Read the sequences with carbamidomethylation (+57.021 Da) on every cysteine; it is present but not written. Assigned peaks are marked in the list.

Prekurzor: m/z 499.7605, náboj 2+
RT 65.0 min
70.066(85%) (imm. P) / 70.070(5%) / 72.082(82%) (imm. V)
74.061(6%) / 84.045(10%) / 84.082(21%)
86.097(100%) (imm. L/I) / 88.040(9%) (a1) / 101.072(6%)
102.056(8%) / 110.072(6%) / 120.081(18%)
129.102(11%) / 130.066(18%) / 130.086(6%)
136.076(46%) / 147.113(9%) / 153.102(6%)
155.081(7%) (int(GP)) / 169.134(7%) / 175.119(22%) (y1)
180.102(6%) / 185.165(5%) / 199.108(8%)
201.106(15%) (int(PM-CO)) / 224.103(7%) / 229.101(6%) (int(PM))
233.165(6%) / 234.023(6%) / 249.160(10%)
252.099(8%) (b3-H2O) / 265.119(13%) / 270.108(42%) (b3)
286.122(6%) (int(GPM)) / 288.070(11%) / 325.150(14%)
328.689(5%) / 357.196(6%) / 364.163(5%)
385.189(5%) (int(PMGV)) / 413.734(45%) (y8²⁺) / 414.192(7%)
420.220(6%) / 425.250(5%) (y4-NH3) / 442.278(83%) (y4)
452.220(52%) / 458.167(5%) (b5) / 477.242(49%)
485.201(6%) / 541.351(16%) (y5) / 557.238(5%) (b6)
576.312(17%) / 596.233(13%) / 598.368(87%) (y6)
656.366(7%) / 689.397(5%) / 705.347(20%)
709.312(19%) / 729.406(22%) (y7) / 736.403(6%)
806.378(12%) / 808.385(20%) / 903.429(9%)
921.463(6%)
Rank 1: DGPMGVPGIR (prob. 99%)
Elemental formula: C42H71N13O13S
Error: +4.9 ppm
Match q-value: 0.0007
Taxon: Pristionchus pacificus
Neutral mass: 997.506 Da

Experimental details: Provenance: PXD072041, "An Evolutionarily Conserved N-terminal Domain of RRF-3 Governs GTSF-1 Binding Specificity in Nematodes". Organisms in this study: Caenorhabditis briggsae and Pristionchus pacificus. Recorded for this sample: material: whole animals (gravid adults); genotype: wild type; treatment: IgG control (rabbit IgG); time: adult; extract: immunoprecipitation. Proteolysis was carried out with trypsin. Acquired on Q Exactive Plus with HCD.